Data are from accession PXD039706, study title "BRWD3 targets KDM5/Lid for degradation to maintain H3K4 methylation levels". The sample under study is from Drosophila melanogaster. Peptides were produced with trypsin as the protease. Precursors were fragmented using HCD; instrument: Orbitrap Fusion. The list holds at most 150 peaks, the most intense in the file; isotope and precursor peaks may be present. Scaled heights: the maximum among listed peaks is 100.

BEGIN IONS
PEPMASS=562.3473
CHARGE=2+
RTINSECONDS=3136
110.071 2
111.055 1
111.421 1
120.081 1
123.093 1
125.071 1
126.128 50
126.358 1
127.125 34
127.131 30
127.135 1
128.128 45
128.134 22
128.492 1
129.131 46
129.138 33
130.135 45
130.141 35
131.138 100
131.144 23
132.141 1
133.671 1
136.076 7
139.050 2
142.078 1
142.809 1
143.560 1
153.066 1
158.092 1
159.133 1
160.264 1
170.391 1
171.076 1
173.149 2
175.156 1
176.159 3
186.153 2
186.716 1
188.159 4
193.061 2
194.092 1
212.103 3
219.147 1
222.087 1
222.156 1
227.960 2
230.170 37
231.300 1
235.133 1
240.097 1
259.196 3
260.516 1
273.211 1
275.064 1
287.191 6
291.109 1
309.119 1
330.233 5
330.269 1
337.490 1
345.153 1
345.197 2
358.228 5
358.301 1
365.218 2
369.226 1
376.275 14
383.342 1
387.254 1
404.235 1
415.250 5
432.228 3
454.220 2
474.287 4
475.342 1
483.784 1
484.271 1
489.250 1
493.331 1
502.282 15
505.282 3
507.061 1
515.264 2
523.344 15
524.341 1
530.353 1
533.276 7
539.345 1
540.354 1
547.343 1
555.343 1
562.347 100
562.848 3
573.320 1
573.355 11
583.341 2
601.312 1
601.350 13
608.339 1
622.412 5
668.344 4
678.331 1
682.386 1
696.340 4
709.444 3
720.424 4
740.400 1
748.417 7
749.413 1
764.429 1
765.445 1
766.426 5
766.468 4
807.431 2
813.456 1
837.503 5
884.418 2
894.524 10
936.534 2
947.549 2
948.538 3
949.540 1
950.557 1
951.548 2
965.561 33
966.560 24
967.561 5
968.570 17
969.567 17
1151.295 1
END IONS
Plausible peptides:
1) [TMT6plex]-GAGSVFK[TMT6plex]	0.99
Modifications: a TMT 6/10/11-plex tag on the N-terminus and a TMT 6/10/11-plex tag on K7
Monoisotopic mass: 1122.6803 Da
Explained intensity: 77%
Bonds covered: 6 of 6
Source protein: Large ribosomal subunit protein uL2 (RpL8, Q9V3G1)
Species: Drosophila melanogaster
Measured neutral mass: 1122.680 Da
Order not fixed by the main ion series: none
Interpreted peaks: {"120.081": "imm. F", "126.128": "reporter", "127.125": "reporter", "127.131": "reporter", "127.135": "reporter", "128.128": "reporter", "128.134": "reporter", "129.131": "reporter", "129.138": "reporter", "130.135": "reporter", "130.141": "reporter", "131.138": "reporter", "131.144": "reporter", "132.141": "reporter iso1", "230.170": "tag ion", "259.196": "a1", "287.191": "b1", "330.233": "a2", "358.228": "b2", "376.275": "y1", "387.254": "a3", "415.250": "b3", "474.287": "a4", "484.271": "b4-18", "502.282": "b4", "523.344": "y2", "562.347": "p(2+)", "562.848": "p(2+) iso1", "573.355": "a5", "583.341": "b5-18", "601.350": "b5", "622.412": "y3", "709.444": "y4", "720.424": "a6", "748.417": "b6", "749.413": "b6 iso1", "766.468": "y5", "837.503": "y6"}